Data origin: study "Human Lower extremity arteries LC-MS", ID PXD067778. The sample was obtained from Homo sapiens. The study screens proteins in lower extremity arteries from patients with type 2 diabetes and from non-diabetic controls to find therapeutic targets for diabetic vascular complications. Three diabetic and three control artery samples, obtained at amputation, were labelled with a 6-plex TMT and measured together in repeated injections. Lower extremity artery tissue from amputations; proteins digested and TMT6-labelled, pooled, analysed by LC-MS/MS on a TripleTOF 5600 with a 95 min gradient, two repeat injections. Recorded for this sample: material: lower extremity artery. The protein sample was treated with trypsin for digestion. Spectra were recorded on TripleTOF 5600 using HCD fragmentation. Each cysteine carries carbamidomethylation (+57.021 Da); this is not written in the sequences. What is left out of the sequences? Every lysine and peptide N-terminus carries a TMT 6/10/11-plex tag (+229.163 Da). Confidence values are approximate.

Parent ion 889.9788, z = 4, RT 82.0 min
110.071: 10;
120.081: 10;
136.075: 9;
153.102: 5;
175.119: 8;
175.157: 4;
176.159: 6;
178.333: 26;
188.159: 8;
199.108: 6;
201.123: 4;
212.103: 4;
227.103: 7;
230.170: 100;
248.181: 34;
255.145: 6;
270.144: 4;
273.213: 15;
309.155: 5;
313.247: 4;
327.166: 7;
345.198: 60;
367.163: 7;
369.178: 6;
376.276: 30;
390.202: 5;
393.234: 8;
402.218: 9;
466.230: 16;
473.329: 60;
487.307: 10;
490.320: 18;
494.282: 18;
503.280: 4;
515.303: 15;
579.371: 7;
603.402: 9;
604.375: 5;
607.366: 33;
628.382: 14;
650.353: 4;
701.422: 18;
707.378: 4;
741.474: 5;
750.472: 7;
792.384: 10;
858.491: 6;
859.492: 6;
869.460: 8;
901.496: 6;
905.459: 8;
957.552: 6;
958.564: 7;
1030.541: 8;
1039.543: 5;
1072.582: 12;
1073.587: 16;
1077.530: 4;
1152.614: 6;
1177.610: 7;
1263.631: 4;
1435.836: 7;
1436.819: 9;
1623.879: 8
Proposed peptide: YTLPPGVDPTQVSSSLSPEGTLTVEAPMPK
Confidence: strong, 90%
Formula: C153[13C]8H260N34[15N]2O51S
Monoisotopic mass: 3555.8788 Da
Error: +2.0 ppm
Matched intensity: 48%
Bond coverage: 12 of 29
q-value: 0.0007
Source protein: Heat shock protein beta-1 (HSPB1, P04792)
Residues: 142-171
Species: Homo sapiens
Measured neutral mass: 3555.886 Da
Stretches of unproven order: P4-G6, P9-V12, S13-V24, E25-A26
Identified fragments:
110.071: 10 [?];
120.081: 10 [?];
136.075: 9 [imm(Y)];
153.102: 5 [?];
175.119: 8 [?];
175.157: 4 [?];
176.159: 6 [?];
178.333: 26 [?];
188.159: 8 [?];
199.108: 6 [?];
201.123: 4 [?];
212.103: 4 [?];
227.103: 7 [?];
230.170: 100 [whole tag];
248.181: 34 [?];
255.145: 6 [?];
270.144: 4 [?];
273.213: 15 [?];
309.155: 5 [int. PTQ-H2O];
313.247: 4 [?];
327.166: 7 [int. PTQ];
345.198: 60 [?];
367.163: 7 [?];
369.178: 6 [int. PGVD];
376.276: 30 [y1];
390.202: 5 [?];
393.234: 8 [b1];
402.218: 9 [?];
466.230: 16 [int. PPGVD];
473.329: 60 [y2];
487.307: 10 [?];
490.320: 18 [?];
494.282: 18 [b2];
503.280: 4 [?];
515.303: 15 [?];
579.371: 7 [a3];
603.402: 9 [?];
604.375: 5 [y3];
607.366: 33 [b3];
628.382: 14 [?];
650.353: 4 [?];
701.422: 18 [y4];
707.378: 4 [?];
741.474: 5 [?];
750.472: 7 [?];
792.384: 10 [?];
858.491: 6 [b6];
859.492: 6 [b6 13C];
869.460: 8 [?];
901.496: 6 [y6];
905.459: 8 [?];
957.552: 6 [b7];
958.564: 7 [b7 13C];
1030.541: 8 [y18^2+];
1039.543: 5 [?];
1072.582: 12 [b8];
1073.587: 16 [b8 13C];
1077.530: 4 [?];
1152.614: 6 [?];
1177.610: 7 [?];
1263.631: 4 [?];
1435.836: 7 [?];
1436.819: 9 [?];
1623.879: 8 [?]